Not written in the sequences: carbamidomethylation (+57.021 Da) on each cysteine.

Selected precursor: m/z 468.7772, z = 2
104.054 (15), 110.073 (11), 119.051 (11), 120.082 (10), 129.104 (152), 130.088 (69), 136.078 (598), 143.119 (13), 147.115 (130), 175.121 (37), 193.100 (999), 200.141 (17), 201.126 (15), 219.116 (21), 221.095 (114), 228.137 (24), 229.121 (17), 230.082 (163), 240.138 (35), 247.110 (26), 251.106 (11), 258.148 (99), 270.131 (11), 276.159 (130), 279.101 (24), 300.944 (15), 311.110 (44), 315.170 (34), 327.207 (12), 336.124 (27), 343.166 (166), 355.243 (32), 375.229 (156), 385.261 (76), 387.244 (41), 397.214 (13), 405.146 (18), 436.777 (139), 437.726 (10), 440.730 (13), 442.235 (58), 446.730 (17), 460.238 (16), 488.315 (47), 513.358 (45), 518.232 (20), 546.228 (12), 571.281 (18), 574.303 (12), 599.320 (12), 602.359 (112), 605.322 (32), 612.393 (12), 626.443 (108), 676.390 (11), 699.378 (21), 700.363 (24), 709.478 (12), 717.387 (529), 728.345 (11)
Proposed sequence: YM(+15.99)LKPLR
P(correct): 0.99
PTMs: oxidation on M2
Theoretical neutral mass: 935.5263 Da
Matched intensity: 25%
Bonds covered: 5 of 6
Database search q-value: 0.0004
Observed mass: 935.540 Da
Stretches of unproven order: P5-L6
Ions assigned: {"104.05": "immonium M", "136.08": "immonium Y", "175.12": "y1", "247.11": "b2-CH4SO", "311.11": "b2", "355.24": "y6-CH4SO^2", "385.26": "y3", "387.24": "y6^2", "436.78": "parent-CH4SO^2", "513.36": "y4", "626.44": "y5", "709.48": "y6-CH4SO"}
Likely interfering peptide: GYDNIVEK, charge 2, m/z 469.24; its peaks: y1 147.12, b2 221.10, y2 276.16, b3 336.12, y3 375.23, y4 488.32, y5 602.36, y6 717.39

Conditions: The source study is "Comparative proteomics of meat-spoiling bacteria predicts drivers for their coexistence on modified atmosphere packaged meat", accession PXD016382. The sample: material: bacterial cells; medium: meat simulation medium; time: exponential growth phase. Peptides were generated by digestion with trypsin. The spectra come from Q Exactive HF-X, and fragmentation was by HCD.